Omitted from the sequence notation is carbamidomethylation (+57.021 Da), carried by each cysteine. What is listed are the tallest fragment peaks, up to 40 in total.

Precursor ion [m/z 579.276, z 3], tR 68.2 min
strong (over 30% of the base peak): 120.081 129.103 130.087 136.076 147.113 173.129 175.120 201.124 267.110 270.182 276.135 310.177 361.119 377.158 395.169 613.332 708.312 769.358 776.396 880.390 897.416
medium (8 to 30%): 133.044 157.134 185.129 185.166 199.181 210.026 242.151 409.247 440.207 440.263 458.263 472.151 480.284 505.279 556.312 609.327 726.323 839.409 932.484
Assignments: 147.11 (y1 +K); 310.18 (y2 +Y); 409.25 (y3 +V); 480.28 (y4 +A); 609.33 (y5 +E); 769.36 (y6 +C); 897.42 (y7 +Q); 267.11 (b2 +EH); 395.17 (b3 +Q); 726.32 (b6 +PFS); 839.41 (b7 +L); 129.10 (y1-H2O); 130.09 (y1-NH3); 880.39 (y7-NH3); 440.21 (y7-H2O^2); 377.16 (b3-H2O); 708.31 (b6-H2O); 173.13 (internal SL-CO); 201.12 (internal SL); 242.15 (internal LQ); 361.12 (internal CEA); 120.08 (F immonium); 133.04 (C(cam) immonium); 136.08 (Y immonium)
ID: EHQPFSLQCEAVYK
Assignment confidence: very high, 99%
Mods: only the fixed ones | Formula: C77H114N20O24S | Explained intensity: 72% | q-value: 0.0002

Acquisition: Species of origin: Homo sapiens. Sample details: strain: A375 melanoma cell line; material: cells; extract: streptavidin enrichment of biotinylated proteins. Enzymatic digestion was performed using trypsin. The instrument in this experiment was Q Exactive; ions were fragmented by HCD.